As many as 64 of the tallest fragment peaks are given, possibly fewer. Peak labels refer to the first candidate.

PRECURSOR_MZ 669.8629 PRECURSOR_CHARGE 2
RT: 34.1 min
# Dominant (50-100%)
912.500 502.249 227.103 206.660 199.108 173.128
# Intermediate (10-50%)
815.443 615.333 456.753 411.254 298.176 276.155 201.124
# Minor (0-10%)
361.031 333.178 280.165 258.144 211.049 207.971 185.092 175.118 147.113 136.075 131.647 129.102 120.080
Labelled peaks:
147.113	y1
276.155	y2
502.249	y4
615.333	y5
815.443	y7
912.500	y8
456.753	y8 2+
201.124	b2
298.176	b3
129.102	y1-H2O
258.144	y2-H2O
280.165	b3-H2O
173.128	a2
185.092	internal PS
199.108	internal PE-CO
227.103	internal PE
Rank 1: SLPEPSIIPEEK [99%]
Calculated monoisotopic mass: 1337.7078 Da
Cleavages seen: 8 of 11
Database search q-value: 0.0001
Protein match: Rubrerythrin family protein (PFDSM3638_05235, A0A5C0XP21)
Residues: 127-138
Taxon: Pyrococcus furiosus
Measured neutral mass: 1337.711 Da
Stretches of unproven order: S1-L2, S6-I7, P9-E10

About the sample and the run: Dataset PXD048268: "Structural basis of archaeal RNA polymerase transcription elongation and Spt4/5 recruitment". The sample is from Pyrococcus furiosus. Peptides were generated by digestion with trypsin. For these measurements the instrument was Q Exactive HF.